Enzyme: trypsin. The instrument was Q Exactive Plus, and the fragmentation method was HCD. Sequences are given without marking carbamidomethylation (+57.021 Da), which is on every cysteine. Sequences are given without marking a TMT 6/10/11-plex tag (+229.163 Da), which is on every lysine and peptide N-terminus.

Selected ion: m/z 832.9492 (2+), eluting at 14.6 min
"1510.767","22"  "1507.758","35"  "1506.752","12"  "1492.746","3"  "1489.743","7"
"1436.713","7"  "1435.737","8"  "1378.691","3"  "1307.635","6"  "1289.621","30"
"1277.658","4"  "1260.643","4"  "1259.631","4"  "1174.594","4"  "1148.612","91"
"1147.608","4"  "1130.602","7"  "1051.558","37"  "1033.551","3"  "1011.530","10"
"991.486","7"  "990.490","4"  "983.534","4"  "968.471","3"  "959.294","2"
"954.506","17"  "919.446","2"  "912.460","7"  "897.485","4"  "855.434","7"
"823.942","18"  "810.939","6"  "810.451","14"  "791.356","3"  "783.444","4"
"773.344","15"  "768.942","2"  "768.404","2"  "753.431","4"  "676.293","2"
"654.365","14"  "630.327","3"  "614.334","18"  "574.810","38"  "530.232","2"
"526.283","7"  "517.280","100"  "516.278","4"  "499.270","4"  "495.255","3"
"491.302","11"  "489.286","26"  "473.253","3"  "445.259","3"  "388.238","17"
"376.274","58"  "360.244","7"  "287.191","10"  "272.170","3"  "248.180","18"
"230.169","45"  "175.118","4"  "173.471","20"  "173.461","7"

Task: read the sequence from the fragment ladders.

In neutral form, the 2+ precursor at m/z 832.9492 has a mass of 1663.884 Da.

y series, read from the C-terminus, beginning at water plus a proton (19.018):
y1 376.274: +357.256 = K(+229.16)
y2 491.302: +115.028 = D
y3 654.365: +163.063 = Y
y4 753.431: +99.066 = V
y5 810.451: +57.020 = G
y6 897.485: +87.034 = S
y7 954.506: +57.021 = G
y8 1051.558: +97.052 = P
y9 1148.612: +97.054 = P
y10 1277.658: +129.046 = E
y11 1378.691: +101.033 = T
Remaining mass between the last y ion and MH+: 286.20 = G with the terminal +229.16

b ions, from the N-terminus, starting at a proton (1.007):
b1 287.191: +286.184 = G with the terminal +229.16
b2 388.238: +101.047 = T
b3 517.280: +129.042 = E
b4 614.334: +97.054 = P
b6 768.404: +154.070 = a gap that fits G + P (order open)
b7 855.434: +87.030 = S
b8 912.460: +57.026 = G
b9 1011.530: +99.070 = V
b10 1174.594: +163.064 = Y
b11 1289.621: +115.027 = D
Difference between MH+ less water and the last b ion: 357.26 = K(+229.16)

The peptide GTEPPGSGVYDK is the match, with a theoretical mass of 1663.882 Da.

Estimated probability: 0.99
Assignments:
| m/z | ion |
|---|---|
| 517.280 | b(3) |
| 1148.612 | y(9) |
| 376.274 | y(1) |
| 230.169 | cleaved tag |
| 574.810 | y(9)(2+) |
| 1051.558 | y(8) |
| 1289.621 | b(11) |
| 489.286 | a(3) |
| 614.334 | b(4) |
| 823.942 | precursor-H2O(2+) |
| 954.506 | y(7) |
| 388.238 | b(2) |
| 654.365 | y(3) |
| 810.451 | y(5) |
| 491.302 | y(2) |
| 287.191 | b(1) |
| 1011.530 | b(9) |
| 360.244 | a(2) |
| 526.283 | y(8)(2+) |
| 912.460 | b(8) |
| 1130.602 | y(9)-H2O |
| 855.434 | b(7) |
| 1277.658 | y(10) |
| 1174.594 | b(10) |
| 897.485 | y(6) |
| 983.534 | a(9) |
| 753.431 | y(4) |
| 499.270 | b(3)-H2O |
| 495.255 | internal PPGSGV |
| 1378.691 | y(11) |
| 1033.551 | y(8)-H2O |
| 630.327 | y(10)-H2O(2+) |
| 768.404 | b(6) |